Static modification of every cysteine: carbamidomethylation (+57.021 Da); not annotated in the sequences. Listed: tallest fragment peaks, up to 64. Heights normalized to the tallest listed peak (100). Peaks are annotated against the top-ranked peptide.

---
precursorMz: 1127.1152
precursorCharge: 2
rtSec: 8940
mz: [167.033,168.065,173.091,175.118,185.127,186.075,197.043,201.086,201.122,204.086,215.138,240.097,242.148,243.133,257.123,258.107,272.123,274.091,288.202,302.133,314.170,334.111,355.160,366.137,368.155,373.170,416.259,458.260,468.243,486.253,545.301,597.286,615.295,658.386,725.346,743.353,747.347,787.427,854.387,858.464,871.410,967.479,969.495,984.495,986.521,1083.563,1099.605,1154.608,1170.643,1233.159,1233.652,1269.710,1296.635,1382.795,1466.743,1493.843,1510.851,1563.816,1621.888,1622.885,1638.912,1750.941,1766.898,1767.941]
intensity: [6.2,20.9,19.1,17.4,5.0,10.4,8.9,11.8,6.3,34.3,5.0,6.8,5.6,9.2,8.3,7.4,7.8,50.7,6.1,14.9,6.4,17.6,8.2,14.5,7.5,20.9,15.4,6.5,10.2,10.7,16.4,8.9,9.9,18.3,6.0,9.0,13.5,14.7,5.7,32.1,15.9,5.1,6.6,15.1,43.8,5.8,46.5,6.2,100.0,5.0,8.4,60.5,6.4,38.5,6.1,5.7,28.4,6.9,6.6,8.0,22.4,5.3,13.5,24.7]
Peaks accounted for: b2 (173.091), y1 (175.118), int. AL (185.127), int. AE (201.086), int. LE-CO (215.138), int. EQ-H2O (240.097), int. QL (242.148), int. LE (243.133), int. QQ (257.123), int. EQ (258.107), int. AEA (272.123), y2 (288.202), b3 (302.133), int. EAL (314.170), b4-H2O (355.160), b4 (373.170), y3 (416.259), a5 (458.260), b5-H2O (468.243), b5 (486.253), y4 (545.301), b6-H2O (597.286), b6 (615.295), y5 (658.386), b7-H2O (725.346), b7 (743.353), y6 (787.427), b8-NH3 (854.387), y7 (858.464), b8 (871.410), y8-NH3 (969.495), b9 (984.495), y8 (986.521), b10 (1083.563), y9 (1099.605), b11 (1154.608), y10 (1170.643), y11 (1269.710), y12 (1382.795), y13 (1510.851), y14-NH3 (1621.888), y14-NH3 iso1 (1622.885), y14 (1638.912), y15 (1767.941)
Matches:
1. TAEALEQQLVALQAEIEQLR	fairly confident, 90%
Elemental formula: C97H165N27O34; Monoisotopic mass: 2252.2012 Da; Matched intensity: 75%; Bonds covered: 18 of 19; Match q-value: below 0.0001; From protein: Kinectin 1 (KTN1, A0A671USX8); Observed mass: 2252.216 Da

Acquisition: The sample material stems from Sparus aurata. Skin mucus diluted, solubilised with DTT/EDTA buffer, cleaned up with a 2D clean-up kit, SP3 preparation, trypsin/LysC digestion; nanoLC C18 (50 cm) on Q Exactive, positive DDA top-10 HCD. Experimental condition: material: skin mucus; treatment: hypoxia. Enzymatic digestion was performed using trypsin. Instrument for these spectra: Q Exactive.